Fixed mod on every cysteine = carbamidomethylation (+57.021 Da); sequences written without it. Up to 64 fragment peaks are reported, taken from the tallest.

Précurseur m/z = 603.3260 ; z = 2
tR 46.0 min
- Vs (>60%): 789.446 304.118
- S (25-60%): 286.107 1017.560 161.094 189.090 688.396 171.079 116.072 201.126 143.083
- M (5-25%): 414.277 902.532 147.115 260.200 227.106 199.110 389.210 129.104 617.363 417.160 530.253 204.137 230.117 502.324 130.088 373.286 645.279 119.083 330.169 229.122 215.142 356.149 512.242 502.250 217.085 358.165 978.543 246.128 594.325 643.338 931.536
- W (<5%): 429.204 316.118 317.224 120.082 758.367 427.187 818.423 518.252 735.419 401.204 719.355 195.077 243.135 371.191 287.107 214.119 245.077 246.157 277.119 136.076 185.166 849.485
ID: STDITADEILK (very strong, 99%)
Modified residues: none; Elemental formula: C51H88N12O21; Calculated monoisotopic mass: 1204.6187 Da; Precursor error: +15.5 ppm; Explained intensity: 66%; Cleavages seen: 8 of 10; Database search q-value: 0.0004; Source protein: Type III restriction-modification system DNA endonuclease res (hsdR, A0A1Z5AXF8); Protein positions: 545-555; Organism: Carnobacterium maltaromaticum; Neutral mass: 1204.637 Da
Annotated peaks: 147.12 [y1], 260.20 [y2], 373.29 [y3], 617.36 [y5], 688.40 [y6], 789.45 [y7], 902.53 [y8], 1017.56 [y9], 189.09 [b2], 304.12 [b3], 518.25 [b5], 129.10 [y1-H2O], 130.09 [y1-NH3], 171.08 [b2-H2O], 286.11 [b3-H2O], 161.09 [a2], 594.33 [parent-H2O^2], 201.13 [internal DI-CO], 215.14 [internal IT], 217.09 [internal TD], 229.12 [internal DI], 316.12 [internal ADE], 330.17 [internal TDI], 358.17 [internal DEI], 429.20 [internal ADEI]

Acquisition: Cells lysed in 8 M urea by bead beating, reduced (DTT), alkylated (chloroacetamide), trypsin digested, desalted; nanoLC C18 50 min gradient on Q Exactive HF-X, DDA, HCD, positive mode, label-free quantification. Recorded for this sample: material: bacterial cells; medium: meat simulation medium; time: exponential growth phase. Proteins were proteolysed with trypsin. Fragment spectra were generated by HCD and measured on Q Exactive HF-X.